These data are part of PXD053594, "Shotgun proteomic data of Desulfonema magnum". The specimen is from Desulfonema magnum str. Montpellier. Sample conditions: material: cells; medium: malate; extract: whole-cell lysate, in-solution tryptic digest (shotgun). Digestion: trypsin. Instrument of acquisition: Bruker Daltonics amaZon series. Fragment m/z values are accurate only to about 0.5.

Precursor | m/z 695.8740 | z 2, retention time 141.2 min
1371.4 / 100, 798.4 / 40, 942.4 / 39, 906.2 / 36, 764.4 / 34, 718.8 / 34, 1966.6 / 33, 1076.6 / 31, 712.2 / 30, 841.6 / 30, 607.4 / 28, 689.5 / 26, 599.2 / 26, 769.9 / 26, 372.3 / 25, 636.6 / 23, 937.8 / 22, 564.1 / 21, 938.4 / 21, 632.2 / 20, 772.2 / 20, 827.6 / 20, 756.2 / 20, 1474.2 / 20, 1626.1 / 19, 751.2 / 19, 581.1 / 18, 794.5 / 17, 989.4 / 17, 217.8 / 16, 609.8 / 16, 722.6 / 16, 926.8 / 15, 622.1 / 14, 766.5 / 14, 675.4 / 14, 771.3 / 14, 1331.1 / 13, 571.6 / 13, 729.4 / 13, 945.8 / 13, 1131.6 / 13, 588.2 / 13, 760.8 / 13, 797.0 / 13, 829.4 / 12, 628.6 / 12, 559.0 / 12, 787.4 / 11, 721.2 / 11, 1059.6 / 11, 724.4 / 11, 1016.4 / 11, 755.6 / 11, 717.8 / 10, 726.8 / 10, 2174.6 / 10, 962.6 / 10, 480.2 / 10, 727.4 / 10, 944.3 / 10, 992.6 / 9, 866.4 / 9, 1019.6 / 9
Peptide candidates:
* GMDFIDINLGPAK | 0.90
Mods: none
Monoisotopic mass: 1389.6962 Da
Precursor mass error: +26.7 ppm
Bond coverage: 7 of 12
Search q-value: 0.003
Neutral mass: 1389.733 Da
Order not fixed by the main ion series: G1-I5, A12-K13
Peak identities:
1371.4 / 100 none, 798.4 / 40 none, 942.4 / 39 none, 906.2 / 36 b8+, 764.4 / 34 none, 718.8 / 34 none, 1966.6 / 33 none, 1076.6 / 31 b10+, 712.2 / 30 y7+, 841.6 / 30 none, 607.4 / 28 none, 689.5 / 26 none, 599.2 / 26 y6+, 769.9 / 26 none, 372.3 / 25 y4+, 636.6 / 23 none, 937.8 / 22 none, 564.1 / 21 b5+, 938.4 / 21 none, 632.2 / 20 none, 772.2 / 20 none, 827.6 / 20 y8+, 756.2 / 20 none, 1474.2 / 20 none, 1626.1 / 19 none, 751.2 / 19 none, 581.1 / 18 none, 794.5 / 17 none, 989.4 / 17 none, 217.8 / 16 y2+, 609.8 / 16 none, 722.6 / 16 none, 926.8 / 15 none, 622.1 / 14 none, 766.5 / 14 none, 675.4 / 14 none, 771.3 / 14 none, 1331.1 / 13 none, 571.6 / 13 none, 729.4 / 13 none, 945.8 / 13 none, 1131.6 / 13 none, 588.2 / 13 none, 760.8 / 13 none, 797.0 / 13 none, 829.4 / 12 none, 628.6 / 12 none, 559.0 / 12 none, 787.4 / 11 none, 721.2 / 11 none, 1059.6 / 11 none, 724.4 / 11 none, 1016.4 / 11 none, 755.6 / 11 none, 717.8 / 10 none, 726.8 / 10 none, 2174.6 / 10 none, 962.6 / 10 none, 480.2 / 10 none, 727.4 / 10 none, 944.3 / 10 none, 992.6 / 9 none, 866.4 / 9 none, 1019.6 / 9 b9+